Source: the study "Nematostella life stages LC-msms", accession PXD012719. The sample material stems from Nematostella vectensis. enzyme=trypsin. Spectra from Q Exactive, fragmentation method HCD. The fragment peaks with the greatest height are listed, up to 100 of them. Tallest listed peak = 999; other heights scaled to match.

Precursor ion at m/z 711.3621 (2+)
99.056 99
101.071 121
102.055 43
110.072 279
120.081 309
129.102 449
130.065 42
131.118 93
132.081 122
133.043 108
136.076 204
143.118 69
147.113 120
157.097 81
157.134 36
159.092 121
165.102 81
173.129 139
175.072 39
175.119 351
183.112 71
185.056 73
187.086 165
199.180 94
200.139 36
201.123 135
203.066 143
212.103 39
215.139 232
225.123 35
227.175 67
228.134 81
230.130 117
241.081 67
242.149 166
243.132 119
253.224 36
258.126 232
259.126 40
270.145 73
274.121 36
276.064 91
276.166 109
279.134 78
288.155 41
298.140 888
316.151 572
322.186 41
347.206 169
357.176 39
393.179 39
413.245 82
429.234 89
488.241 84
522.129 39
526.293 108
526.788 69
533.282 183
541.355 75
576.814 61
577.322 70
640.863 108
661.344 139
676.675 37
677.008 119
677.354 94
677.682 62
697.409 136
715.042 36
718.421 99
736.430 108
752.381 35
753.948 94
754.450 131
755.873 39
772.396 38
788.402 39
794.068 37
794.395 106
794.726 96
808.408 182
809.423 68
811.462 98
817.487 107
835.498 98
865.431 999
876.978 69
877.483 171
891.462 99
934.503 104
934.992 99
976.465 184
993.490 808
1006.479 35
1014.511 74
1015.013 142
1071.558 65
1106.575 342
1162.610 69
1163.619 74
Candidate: DSIIQGFQWATR [0.99]
Precursor mass error: -0.2 ppm | Share of listed intensity explained: 50% | Protein match: 116 kDa U5 small nuclear ribonucleoprotein component (NEMVEDRAFT_v1g189775, A7SGZ8) | Residues: 767-778 | Protein's organism: Nematostella vectensis | Precursor neutral mass: 1420.710 Da | Residues the ladder does not order: D1-S2
Fragment assignments:
865.431: y7
298.140: b3-H2O
993.490: y8
316.151: b3
175.119: y1
1106.575: y9
120.081: F immonium
976.465: y8-NH3
533.282: y4
808.408: y6
347.206: y3
242.149: int(IQ)
203.066: b2
661.344: y5
173.129: int(SI-CO)
201.123: int(SI)
159.092: W immonium
101.071: Q immonium
276.166: y2
199.180: int(II-CO)
429.234: b4
488.241: y8-H2O^2+
185.056: b2-H2O
183.112: int(SI-H2O)
227.175: int(II)
288.155: a3
175.072: a2